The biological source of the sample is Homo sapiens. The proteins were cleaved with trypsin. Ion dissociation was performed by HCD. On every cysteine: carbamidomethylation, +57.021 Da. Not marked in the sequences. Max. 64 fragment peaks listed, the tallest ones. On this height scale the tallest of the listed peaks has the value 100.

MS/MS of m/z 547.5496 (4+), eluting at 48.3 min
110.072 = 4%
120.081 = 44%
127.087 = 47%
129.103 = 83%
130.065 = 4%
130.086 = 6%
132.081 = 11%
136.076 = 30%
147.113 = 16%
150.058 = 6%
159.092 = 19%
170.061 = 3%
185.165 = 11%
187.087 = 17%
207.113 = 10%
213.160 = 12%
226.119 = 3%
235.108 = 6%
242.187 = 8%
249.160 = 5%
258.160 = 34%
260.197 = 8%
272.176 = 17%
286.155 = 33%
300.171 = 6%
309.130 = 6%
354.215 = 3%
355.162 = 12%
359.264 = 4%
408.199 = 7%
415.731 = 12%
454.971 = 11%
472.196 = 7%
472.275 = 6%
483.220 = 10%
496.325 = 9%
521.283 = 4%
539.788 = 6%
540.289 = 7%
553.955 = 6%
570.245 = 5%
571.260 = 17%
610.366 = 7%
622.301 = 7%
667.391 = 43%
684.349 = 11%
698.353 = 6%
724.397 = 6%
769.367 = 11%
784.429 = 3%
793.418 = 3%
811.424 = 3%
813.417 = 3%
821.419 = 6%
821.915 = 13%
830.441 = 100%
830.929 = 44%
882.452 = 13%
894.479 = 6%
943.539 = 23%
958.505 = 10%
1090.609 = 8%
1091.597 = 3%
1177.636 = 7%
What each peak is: 147.113 = y1 +K, 260.197 = y2 +L, 359.264 = y3 +V, 496.325 = y4 +H, 610.366 = y5 +N, 667.391 = y6 +G, 830.441 = y7 +Y, 415.731 = y7^2, 943.539 = y8 +L, 472.275 = y8^2, 1090.609 = y9 +F, 1177.636 = y10 +S, 553.955 = y15^3, 894.479 = y16^2 +K, 286.155 = b2 +VW, 129.103 = y1-H2O, 130.086 = y1-NH3, 242.187 = y2-H2O, 813.417 = y7-NH3, 821.419 = y15-H2O^2, 821.915 = y15-NH3^2, 539.788 = b10-H2O^2, 540.289 = b10-NH3^2, 258.160 = a2, 185.165 = int(VL-CO), 207.113 = int(SF-CO), 213.160 = int(VL), 226.119 = int(PGA), 235.108 = int(SF), 272.176 = int(WI-CO), 300.171 = int(WI), 309.130 = int(GNH), 354.215 = int(KPGA), 355.162 = int(PGAE), 408.199 = int(GNHV), 472.196 = int(YGNH), 483.220 = int(PGAEQ), 110.072 = imm H, 120.081 = imm F, 136.076 = imm Y, 159.092 = imm W
Likeliest peptide: VWIKPGAEQSFLYGNHVLK isolated at M+1, probability 0.90
PTMs: none
Molecular formula: C104H156N26O26
Backbone bonds with an ion: 13 of 18
Taxon: Homo sapiens
Neutral mass: 2186.169 Da (M+1 peak)
Order not fixed by the main ion series: V1-W2, P5-Q9